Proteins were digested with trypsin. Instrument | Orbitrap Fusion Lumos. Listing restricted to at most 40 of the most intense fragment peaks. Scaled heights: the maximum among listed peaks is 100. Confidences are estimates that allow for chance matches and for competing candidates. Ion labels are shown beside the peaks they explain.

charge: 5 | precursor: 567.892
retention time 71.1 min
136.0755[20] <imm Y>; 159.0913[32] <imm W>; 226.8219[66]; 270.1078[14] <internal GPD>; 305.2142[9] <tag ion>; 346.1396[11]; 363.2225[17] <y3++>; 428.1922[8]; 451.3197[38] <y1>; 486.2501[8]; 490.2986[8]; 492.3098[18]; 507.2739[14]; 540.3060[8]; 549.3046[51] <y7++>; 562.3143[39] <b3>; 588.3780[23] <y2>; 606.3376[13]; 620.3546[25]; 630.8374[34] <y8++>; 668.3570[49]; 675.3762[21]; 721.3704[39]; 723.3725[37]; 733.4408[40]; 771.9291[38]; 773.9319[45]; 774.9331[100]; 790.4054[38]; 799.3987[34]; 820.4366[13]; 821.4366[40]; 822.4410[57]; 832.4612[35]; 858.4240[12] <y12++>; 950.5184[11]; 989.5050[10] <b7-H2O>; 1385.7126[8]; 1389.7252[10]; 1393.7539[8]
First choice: (tmtpro)-AGEWTASIGPDWYGTDVHHK(tmtpro) - good, 90%
Modifications: a TMTpro tag on the N-terminus and a TMTpro tag on K20; Elemental formula: C117[13C]14H189N29[15N]4O37; Monoisotopic mass: 2834.4273 Da; Backbone bonds with an ion: 7 of 19; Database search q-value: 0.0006; Measured neutral mass: 2834.424 Da